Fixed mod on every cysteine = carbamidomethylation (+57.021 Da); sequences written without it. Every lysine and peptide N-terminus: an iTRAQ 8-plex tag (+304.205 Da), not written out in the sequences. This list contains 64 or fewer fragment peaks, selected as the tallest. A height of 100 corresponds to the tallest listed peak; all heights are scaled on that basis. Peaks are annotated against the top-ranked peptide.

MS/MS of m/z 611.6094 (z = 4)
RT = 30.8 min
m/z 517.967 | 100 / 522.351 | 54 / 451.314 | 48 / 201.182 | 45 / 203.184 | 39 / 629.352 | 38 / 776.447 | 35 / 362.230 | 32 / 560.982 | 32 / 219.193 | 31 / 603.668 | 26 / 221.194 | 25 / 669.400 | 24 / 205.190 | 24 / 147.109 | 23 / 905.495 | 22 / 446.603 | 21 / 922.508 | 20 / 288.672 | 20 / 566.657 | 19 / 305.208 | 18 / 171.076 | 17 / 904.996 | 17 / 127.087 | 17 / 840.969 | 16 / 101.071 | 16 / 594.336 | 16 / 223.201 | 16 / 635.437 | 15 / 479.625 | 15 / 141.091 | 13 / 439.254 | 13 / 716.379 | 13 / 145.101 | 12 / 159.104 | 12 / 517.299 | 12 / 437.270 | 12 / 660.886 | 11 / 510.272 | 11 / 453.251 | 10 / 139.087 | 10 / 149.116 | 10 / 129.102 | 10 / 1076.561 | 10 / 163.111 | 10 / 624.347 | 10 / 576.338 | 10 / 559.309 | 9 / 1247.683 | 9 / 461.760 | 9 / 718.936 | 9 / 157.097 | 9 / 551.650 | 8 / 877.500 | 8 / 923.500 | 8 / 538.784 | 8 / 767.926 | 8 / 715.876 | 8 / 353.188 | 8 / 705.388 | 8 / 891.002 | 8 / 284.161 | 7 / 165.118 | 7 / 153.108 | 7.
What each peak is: y1 +K (451.31), y2 +A (522.35), y3 +L (635.44), b2 +RD (576.34), b2 2+ (288.67), b5 +ESL (905.50), b5 2+ (453.25), b6 2+ +K (669.40), b6 3+ (446.60), b7 2+ +V (718.94), b7 3+ (479.63), b8 2+ +D (776.45), b8 3+ (517.97), b9 2+ +E (840.97), b9 3+ (560.98), b10 2+ +Q (905.00), b10 3+ (603.67), b2-NH3 (559.31), b6-NH3 2+ (660.89), a5 (877.50), immonium Q (101.07)
ID: RDESLKVDEQLAK
Posterior probability: 0.99
PTMs: only the fixed ones | Molecular formula: C85[13C]21H183N28[15N]3O33 | Calculated mass: 2442.4210 Da | Cleavages seen: 9 of 12 | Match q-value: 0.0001 | Source protein: Annexin (ANXA3, A0A8C2NM08) | Position in protein: 191-203 | Organism: Capra hircus

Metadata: Material from Capra hircus was analysed. The sample: strain: Anhui white goat; material: ovary; itraq mix: prepubertal and pubertal ovaries. Proteins were digested with trypsin. The mass spectrometer used for acquisition was Q Exactive HF.